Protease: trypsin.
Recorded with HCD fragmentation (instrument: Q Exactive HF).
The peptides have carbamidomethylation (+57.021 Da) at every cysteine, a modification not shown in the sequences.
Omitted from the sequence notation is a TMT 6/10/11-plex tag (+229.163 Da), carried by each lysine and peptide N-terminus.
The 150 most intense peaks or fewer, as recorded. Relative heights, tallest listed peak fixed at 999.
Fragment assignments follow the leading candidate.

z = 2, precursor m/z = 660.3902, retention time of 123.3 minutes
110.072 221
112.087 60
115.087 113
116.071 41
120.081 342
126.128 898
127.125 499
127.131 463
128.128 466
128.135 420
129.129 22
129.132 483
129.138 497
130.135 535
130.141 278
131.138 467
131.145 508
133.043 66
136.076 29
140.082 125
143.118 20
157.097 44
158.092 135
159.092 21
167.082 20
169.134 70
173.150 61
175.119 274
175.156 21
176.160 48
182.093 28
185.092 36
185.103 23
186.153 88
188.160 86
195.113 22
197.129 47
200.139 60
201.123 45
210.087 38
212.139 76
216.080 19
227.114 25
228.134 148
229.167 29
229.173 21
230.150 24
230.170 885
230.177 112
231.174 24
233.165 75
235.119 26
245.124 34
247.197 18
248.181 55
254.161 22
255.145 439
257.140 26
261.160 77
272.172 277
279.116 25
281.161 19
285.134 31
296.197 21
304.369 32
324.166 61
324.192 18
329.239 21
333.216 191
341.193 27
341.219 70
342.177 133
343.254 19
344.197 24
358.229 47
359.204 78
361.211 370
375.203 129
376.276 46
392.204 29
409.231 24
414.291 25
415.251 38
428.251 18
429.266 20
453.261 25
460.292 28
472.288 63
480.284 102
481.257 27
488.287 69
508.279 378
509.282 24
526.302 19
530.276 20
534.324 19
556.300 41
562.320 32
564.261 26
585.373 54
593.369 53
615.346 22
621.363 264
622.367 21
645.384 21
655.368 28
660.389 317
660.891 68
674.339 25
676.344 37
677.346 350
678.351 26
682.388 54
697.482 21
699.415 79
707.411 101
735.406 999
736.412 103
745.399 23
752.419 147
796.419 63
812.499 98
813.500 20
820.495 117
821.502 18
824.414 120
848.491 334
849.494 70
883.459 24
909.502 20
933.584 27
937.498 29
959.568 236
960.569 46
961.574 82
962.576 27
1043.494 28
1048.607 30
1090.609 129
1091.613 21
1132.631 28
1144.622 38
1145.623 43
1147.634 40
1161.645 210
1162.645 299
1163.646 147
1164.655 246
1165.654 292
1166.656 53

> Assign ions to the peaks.
112.087  imm R-NH3
120.081  imm F
126.128  reporter ion
127.125  reporter ion
127.131  reporter ion
128.128  reporter ion
128.135  reporter ion
129.129  reporter ion
129.132  reporter ion
129.138  reporter ion
130.135  reporter ion
130.141  reporter ion
131.138  reporter ion
131.145  reporter ion
157.097  int SP-CO
158.092  y1-NH3+
167.082  int SP-H2O
175.119  y1+
185.092  int SP
201.123  int LS
228.134  y4-NH3++
230.170  tag ion
231.174  tag ion M+1
233.165  int FL-CO
254.161  y2-H2O+
255.145  y2-NH3+
261.160  int FL
272.172  y2+
333.216  a1+
341.193  y3-H2O+
341.219  int LNL
342.177  y3-NH3+
359.204  y3+
361.211  b1+
375.203  int FLN
428.251  int NLLS
472.288  y4+
480.284  y8++
488.287  int FLNL
508.279  b2+
509.282  b2+ M+1
585.373  y5+
593.369  a3+
621.363  b3+
622.367  b3+ M+1
660.389  p++
660.891  p++ M+1
682.388  y6-NH3+
699.415  y6+
707.411  a4+
735.406  b4+
736.412  b4+ M+1
812.499  y7+
813.500  y7+ M+1
820.495  a5+
821.502  a5+ M+1
848.491  b5+
849.494  b5+ M+1
933.584  a6+
959.568  y8+
960.569  y8+ M+1
961.574  b6+
962.576  b6+ M+1
1048.607  b7+

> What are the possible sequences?
MFLNLLSPR
Estimated confidence: near certain, 99%
Probable second peptide in the scan: QGFDFLCMPVFHPR, charge 3, m/z 660.67; its peaks: y3+ 409.231, b2+ 415.251, y4+ 556.300, b3+ 562.320, y5+ 655.368, b4+ 677.346, y6+ 752.419, b5+ 824.414, y7+ 883.459, b6+ 937.498, y8+ 1043.494